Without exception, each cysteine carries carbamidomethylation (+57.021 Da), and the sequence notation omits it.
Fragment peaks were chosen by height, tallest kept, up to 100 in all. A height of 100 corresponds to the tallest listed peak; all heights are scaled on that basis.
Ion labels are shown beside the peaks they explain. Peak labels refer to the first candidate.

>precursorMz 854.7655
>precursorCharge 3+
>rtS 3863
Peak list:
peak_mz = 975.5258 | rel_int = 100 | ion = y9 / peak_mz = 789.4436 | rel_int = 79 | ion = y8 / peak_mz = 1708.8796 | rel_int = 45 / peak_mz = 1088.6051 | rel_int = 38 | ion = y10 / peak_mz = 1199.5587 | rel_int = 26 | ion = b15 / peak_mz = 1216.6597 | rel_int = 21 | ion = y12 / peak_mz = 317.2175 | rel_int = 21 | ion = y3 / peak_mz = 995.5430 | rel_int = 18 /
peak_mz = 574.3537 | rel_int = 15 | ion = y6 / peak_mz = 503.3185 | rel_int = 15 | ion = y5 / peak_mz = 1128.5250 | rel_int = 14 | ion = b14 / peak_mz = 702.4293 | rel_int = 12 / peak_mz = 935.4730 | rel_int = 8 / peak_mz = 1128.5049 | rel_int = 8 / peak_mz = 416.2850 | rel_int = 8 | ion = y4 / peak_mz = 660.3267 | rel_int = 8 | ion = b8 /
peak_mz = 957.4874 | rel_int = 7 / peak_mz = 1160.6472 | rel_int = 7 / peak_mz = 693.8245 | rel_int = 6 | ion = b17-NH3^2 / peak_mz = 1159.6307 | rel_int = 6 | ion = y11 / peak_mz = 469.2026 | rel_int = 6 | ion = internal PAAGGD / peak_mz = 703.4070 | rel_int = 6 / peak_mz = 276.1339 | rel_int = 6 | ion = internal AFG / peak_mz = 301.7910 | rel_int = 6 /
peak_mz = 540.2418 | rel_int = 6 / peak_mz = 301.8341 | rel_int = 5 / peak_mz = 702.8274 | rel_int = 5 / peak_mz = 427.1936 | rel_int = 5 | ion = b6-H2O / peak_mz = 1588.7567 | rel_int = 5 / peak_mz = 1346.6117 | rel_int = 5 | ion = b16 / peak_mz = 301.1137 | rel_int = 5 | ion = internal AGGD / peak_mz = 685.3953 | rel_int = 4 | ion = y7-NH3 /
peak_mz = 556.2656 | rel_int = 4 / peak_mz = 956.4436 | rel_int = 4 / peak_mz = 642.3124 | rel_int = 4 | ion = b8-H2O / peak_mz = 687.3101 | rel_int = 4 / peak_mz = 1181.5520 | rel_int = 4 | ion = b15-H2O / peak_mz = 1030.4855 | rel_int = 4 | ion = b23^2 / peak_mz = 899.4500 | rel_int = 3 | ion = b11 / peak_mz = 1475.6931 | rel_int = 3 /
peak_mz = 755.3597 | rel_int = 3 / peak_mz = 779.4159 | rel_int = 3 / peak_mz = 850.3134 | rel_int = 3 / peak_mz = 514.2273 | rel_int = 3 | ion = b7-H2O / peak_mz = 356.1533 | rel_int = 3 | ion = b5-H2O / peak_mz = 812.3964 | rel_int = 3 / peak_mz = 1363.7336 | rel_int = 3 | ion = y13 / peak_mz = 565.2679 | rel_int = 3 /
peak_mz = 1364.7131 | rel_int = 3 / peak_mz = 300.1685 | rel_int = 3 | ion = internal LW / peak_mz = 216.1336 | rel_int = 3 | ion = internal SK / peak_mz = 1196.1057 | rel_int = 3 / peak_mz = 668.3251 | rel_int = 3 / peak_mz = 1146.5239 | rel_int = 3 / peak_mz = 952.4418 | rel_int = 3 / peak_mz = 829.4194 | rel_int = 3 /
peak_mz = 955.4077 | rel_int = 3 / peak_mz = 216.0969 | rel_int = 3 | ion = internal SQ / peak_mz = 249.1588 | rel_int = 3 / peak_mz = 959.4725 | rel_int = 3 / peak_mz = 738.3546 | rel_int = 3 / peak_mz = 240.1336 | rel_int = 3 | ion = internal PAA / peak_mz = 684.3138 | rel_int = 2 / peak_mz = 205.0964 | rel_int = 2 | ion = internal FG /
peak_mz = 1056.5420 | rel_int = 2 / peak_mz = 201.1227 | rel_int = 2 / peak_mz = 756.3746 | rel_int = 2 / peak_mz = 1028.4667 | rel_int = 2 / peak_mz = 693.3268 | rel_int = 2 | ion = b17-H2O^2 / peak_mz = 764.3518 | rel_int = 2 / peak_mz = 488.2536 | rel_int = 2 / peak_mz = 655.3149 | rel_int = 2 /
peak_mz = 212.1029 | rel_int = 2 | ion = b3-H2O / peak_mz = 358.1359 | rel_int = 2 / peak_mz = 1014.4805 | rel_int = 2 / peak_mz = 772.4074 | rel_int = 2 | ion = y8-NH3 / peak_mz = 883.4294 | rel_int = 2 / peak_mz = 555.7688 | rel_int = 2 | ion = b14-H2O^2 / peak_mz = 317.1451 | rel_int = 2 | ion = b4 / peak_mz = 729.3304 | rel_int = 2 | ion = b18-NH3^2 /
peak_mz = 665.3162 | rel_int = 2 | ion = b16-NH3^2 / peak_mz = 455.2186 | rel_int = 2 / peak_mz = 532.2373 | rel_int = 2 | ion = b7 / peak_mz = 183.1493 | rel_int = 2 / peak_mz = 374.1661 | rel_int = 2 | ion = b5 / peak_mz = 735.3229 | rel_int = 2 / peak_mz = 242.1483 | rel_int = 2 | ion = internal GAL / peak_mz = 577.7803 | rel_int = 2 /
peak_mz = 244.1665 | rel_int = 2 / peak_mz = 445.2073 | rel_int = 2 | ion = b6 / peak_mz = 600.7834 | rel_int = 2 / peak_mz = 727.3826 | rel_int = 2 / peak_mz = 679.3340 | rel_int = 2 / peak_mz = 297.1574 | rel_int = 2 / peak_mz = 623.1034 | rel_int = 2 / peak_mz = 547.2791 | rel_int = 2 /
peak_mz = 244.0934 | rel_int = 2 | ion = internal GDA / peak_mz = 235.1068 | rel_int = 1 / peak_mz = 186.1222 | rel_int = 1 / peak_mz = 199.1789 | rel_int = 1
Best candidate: ATGSGASKPAAGGDAFGALWSQASVGIK
How sure: very likely
Monoisotopic mass: 2561.2874 Da | Cleavages seen: 17 of 27 | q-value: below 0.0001 | Protein: ENTH domain-containing protein (SMACR_01405, A0A8S8ZQG7) | Position in protein: 384-411 | Protein's organism: Sordaria macrospora | Neutral mass: 2561.275 Da | Stretches of unproven order: A1-S4, P9-A11, G12-D14, S21-Q22, G26-K28

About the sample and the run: The specimen is from Sordaria macrospora. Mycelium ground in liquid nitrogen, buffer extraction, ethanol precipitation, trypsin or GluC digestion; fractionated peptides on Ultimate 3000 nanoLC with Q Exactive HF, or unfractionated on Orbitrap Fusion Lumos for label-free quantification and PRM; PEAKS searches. The digesting enzyme was trypsin.